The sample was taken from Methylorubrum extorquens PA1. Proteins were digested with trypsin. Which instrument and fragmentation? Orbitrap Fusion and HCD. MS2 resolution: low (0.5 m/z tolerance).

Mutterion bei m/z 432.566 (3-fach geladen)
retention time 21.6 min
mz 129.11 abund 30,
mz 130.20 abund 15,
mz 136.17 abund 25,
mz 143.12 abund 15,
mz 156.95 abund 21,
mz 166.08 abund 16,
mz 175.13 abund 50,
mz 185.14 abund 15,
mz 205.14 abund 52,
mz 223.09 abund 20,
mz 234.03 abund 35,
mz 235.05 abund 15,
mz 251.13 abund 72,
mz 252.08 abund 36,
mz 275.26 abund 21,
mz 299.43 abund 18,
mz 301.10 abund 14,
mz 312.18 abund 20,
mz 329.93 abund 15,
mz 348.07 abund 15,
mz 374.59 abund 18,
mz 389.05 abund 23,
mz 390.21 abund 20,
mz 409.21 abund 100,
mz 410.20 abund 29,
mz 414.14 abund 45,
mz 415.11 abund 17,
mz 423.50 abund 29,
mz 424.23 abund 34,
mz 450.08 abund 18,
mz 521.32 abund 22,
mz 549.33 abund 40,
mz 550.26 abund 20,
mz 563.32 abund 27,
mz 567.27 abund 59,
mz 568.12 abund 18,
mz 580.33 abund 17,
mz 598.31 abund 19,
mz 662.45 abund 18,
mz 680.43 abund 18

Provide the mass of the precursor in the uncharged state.
It comes to 1294.676 Da, via (m/z − 1.00728) × 3.

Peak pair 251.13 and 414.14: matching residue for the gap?
The gap amounts to 163.01; the matching residue is tyrosine (Y) at residue mass 163.06.

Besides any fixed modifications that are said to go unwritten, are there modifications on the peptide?
The answer is no.

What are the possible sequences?
* LHYTTLGTPHR (secure)

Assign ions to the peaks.
409.21 = y3 | 251.13 = b2 | 567.27 = y5 | 205.14 = y3^2 | 175.13 = y1 | 414.14 = b3 | 410.20 = y3 iso1 | 136.17 = imm. Y | 312.18 = y2 | 223.09 = a2 | 598.31 = b5-H2O | 568.12 = y5 iso1 | 680.43 = y6 | 415.11 = b3 iso1

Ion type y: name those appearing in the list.
y1, y2, y3, y5 and y6.